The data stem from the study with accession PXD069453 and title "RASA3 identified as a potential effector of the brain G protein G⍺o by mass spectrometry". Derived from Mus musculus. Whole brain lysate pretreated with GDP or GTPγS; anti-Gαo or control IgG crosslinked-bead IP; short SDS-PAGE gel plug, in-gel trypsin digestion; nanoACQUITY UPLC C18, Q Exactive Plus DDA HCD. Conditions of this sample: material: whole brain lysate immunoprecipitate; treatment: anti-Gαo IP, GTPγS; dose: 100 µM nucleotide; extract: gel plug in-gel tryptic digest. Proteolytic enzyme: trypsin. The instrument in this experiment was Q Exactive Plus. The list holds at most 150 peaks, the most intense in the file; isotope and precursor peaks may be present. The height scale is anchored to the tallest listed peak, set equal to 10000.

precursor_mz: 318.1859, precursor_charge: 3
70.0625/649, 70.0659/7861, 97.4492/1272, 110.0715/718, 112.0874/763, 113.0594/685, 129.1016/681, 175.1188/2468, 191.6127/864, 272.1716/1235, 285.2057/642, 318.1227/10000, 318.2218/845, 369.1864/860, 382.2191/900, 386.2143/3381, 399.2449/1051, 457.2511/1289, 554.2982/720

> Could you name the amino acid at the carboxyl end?
It is arginine (R).

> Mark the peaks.
175.1188 is y1 +R, 272.1716 is y2 +P, 386.2143 is y3 +N, 457.2511 is y4 +A, 554.2982 is y5 +P, 285.2057 is b2 +RK, 399.2449 is b3 +N, 369.1864 is y3-NH3, 382.2191 is b3-NH3, 191.6127 is b3-NH3(2+), 70.0659 is P immonium, 112.0874 is R-NH3 immonium

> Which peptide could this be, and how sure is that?
  RKNPANPR | near certain

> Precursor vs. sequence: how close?
Referenced to the computed m/z of 318.1860, the error is -0.4 ppm.

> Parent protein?
Solute carrier family 12 member 5 (Slc12a5, Q91V14), residues 966 to 973.